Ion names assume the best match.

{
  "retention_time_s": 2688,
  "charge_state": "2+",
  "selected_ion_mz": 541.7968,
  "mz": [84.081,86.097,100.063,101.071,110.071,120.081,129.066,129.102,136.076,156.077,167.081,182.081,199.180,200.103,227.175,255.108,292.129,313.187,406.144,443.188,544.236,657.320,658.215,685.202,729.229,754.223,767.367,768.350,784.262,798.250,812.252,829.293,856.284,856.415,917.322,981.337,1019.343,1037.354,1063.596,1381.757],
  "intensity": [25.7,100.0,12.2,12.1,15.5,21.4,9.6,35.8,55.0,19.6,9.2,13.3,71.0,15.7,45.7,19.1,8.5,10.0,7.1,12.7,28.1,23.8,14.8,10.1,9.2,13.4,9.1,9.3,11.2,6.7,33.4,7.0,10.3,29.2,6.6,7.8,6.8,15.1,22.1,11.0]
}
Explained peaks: 156.08 is y1 | 443.19 is y4 | 544.24 is y5 | 657.32 is y6 | 856.42 is y8 | 227.18 is b2 | 767.37 is y7-H2O | 768.35 is y7-NH3 | 199.18 is a2 | 200.10 is internal AQ | 313.19 is internal LAQ | 86.10 is imm L/I | 101.07 is imm Q | 110.07 is imm H
Possible sequences:
* ILAQITGTEH, high
Modifications: none; Calculated mass: 1081.5768 Da; Precursor mass error: +2.1 ppm; Explained intensity: 50%; Backbone bonds with an ion: 5 of 9; Protein: PDZ and LIM domain protein 5 (PDLIM5, Q96HC4); Organism: Homo sapiens; Residues the ladder does not order: A3-Q4, G7-E9

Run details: Organisms in this study: Homo sapiens and Human immunodeficiency virus 1. Sample conditions: strain: CD4.221-C*12:02; material: B lymphoblastoid cells; treatment: HIV-1 NL4-3 PolV472A infection; genotype: virus Pol V472A mutant; time: 3 days post infection; extract: HLA class I peptides (W6/32 immunoprecipitation); fraction: odd fraction pool. Data were acquired on peptides that had not been treated with a protease. Spectra from Q Exactive HF.